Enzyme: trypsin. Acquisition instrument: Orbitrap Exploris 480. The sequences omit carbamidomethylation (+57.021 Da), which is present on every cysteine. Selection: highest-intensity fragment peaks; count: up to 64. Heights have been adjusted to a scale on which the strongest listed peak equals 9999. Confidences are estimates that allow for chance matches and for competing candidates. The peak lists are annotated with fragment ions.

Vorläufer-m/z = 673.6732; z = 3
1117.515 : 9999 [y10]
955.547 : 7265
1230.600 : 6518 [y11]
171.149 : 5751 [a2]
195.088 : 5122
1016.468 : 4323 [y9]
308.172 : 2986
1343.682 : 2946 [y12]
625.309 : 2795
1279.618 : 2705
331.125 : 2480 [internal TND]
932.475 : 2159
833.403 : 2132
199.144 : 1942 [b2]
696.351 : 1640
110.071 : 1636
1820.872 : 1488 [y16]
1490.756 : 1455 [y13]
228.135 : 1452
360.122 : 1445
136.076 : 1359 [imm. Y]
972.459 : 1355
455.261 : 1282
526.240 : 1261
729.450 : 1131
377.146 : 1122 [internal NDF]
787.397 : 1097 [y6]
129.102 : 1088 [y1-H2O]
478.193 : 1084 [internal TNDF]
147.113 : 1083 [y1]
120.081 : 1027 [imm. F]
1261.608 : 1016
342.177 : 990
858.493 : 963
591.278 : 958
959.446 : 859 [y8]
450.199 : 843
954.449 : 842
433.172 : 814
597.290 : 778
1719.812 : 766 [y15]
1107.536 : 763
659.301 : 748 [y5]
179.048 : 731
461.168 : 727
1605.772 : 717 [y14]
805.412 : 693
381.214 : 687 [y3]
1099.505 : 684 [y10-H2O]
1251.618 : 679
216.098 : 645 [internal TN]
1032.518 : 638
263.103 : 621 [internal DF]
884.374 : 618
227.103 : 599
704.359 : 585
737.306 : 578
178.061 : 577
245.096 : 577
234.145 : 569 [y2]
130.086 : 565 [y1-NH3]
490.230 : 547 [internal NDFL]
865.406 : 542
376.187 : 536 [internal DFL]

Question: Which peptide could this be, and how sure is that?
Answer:
1) VVTNDFLITGGDKYDFSK (confidence 0.99)

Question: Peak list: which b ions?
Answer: b2.

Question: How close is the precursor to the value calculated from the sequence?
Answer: Computed m/z 673.6738, giving -0.9 ppm error.

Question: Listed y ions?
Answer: y1, y2, y3, y5, y6, y8, y9, y10, y11, y12, y13, y14, y15 and y16.

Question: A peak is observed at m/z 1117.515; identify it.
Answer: m/z 1117.515 = y10; the last 10 residues (TGGDKYDFSK), charge 1+.